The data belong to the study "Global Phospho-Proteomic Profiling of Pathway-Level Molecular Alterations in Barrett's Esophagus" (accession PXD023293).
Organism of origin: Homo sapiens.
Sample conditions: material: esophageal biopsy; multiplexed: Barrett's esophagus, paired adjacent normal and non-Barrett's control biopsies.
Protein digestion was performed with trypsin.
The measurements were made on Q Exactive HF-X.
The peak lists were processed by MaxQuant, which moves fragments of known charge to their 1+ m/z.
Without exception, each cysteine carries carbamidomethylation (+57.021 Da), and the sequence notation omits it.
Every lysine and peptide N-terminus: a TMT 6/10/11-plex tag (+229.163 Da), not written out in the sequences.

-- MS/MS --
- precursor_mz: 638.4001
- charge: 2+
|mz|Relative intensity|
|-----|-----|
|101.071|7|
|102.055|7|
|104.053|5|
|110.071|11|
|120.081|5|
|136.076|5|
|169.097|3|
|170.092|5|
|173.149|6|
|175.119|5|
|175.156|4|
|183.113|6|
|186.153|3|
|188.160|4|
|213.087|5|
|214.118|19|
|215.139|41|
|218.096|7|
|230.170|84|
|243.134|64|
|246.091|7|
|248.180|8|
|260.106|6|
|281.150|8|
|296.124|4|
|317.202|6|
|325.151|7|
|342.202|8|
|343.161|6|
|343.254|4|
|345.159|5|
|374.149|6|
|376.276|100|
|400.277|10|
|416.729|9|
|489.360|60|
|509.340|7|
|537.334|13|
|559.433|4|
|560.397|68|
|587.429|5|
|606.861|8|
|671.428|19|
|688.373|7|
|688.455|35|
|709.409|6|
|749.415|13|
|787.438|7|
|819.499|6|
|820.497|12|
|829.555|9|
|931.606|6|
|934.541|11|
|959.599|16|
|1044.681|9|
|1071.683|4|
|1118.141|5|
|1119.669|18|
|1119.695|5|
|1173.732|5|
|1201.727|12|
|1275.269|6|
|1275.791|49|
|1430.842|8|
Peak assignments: {"376.276": "y1+ +K", "489.360": "y2+ +I", "959.599": "y6+", "317.202": "b1+ +S", "688.373": "b4+ +IEE", "787.438": "b5+ +V", "1275.791": "precursor+", "342.202": "internal-EVI", "102.055": "Imm-E", "230.170": "tag ion"}
Putative IDs:
- SIEEVIK, 70%
- SLEEVLK, 20%
The I/L forms fit the peaks equally well.
Measured neutral mass: 1274.786 Da